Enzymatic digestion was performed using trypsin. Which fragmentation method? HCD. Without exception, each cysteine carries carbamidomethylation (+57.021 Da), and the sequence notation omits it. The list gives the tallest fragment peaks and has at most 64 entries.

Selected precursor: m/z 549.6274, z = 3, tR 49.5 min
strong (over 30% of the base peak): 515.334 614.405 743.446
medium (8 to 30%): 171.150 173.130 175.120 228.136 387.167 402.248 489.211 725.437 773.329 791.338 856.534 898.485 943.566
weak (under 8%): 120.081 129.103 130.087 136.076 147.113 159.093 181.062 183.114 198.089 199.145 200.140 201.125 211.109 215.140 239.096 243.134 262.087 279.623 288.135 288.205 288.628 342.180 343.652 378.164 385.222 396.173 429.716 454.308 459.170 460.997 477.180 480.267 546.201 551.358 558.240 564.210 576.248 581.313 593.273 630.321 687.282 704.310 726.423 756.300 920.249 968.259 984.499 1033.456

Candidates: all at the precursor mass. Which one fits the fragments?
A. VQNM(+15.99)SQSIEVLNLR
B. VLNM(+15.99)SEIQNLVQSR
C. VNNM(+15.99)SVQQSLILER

VQNM(+15.99)SQSIEVLNLR, option A. b and y ions matched to peaks: 14 for A, 1 for B and 1 for C.

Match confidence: 0.99
Assignments: int. SI-CO at 173.130, y1 at 175.120, int. SI-H2O at 183.114, a2 at 200.140, int. SI at 201.125, b2-NH3 at 211.109, int. IE-CO at 215.140, b2 at 228.136, int. IE at 243.134, int. NM(+15.99) at 262.087, y2 at 288.205, b3 at 342.180, y3-NH3 at 385.222, y3 at 402.248, int. QNM(+15.99)S at 477.180, b4 at 489.211, y4 at 515.334, b5-H2O at 558.240, b5 at 576.248, y5 at 614.405, b6-NH3 at 687.282, b6 at 704.310, y6-H2O at 725.437, y6-NH3 at 726.423, y6 at 743.446, b7-H2O at 773.329, b7 at 791.338, y7 at 856.534, y8 at 943.566